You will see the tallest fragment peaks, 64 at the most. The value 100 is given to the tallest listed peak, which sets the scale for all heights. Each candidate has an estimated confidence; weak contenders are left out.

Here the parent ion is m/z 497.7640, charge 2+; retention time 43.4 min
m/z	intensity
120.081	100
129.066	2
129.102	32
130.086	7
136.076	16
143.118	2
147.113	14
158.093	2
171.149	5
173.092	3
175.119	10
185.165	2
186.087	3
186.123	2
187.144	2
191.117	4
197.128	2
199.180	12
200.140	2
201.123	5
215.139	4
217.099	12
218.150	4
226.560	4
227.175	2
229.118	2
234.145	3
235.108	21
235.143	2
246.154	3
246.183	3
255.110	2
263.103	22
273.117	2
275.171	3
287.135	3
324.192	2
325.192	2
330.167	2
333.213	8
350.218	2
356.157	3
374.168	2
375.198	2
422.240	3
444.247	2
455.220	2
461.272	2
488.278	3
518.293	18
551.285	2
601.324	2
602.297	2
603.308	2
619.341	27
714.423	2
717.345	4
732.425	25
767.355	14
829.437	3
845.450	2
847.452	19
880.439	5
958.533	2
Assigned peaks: 147.113: y1 +K, 246.183: y2 +V, 333.213: y3 +S, 461.272: y4 +Q, 518.293: y5 +G, 619.341: y6 +T, 732.425: y7 +L, 847.452: y8 +D, 263.103: b2 +FD, 129.102: y1-H2O, 130.086: y1-NH3, 444.247: y4-NH3, 601.324: y6-H2O, 829.437: y8-H2O, 235.108: a2, 158.093: internal GQ-CO, 186.087: internal GQ, 187.144: internal LT-CO, 197.128: internal LT-H2O, 201.123: internal DL-CO, 215.139: internal LT, 229.118: internal DL, 255.110: internal GQS-H2O, 273.117: internal GQS, 287.135: internal TGQ, 330.167: internal DLT, 374.168: internal TGQS, 120.081: imm. F
Peptide: FDLTGQSVK, probability 0.99
Modifications: none
Formula: C44H71N11O15
Precursor mass error: +0.3 ppm
Matched intensity: 70%
Backbone bonds with an ion: 8 of 8
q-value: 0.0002
From protein: CRISPR-associated protein, Cmr1 family (Ferpe_1537, H9UDL2)
Position in protein: 25-33
Organism: Fervidobacterium pennivorans
Measured neutral mass: 993.513 Da
Order not fixed by the main ion series: none
Likely interfering peptide: ILSEEFGAK, 2+, precursor 497.27. Ions: 218.150: y2, 227.175: b2, 275.171: y3, 422.240: y4, 551.285: y5, 767.355: y7, 880.439: y8

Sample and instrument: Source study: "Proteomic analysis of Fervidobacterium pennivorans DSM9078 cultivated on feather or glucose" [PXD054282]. The sample analysed here came from Fervidobacterium pennivorans DSM 9078. The sample: strain: DSM 9078; genome: CP003260. The proteins were cleaved with trypsin. Recorded on Orbitrap Exploris 480.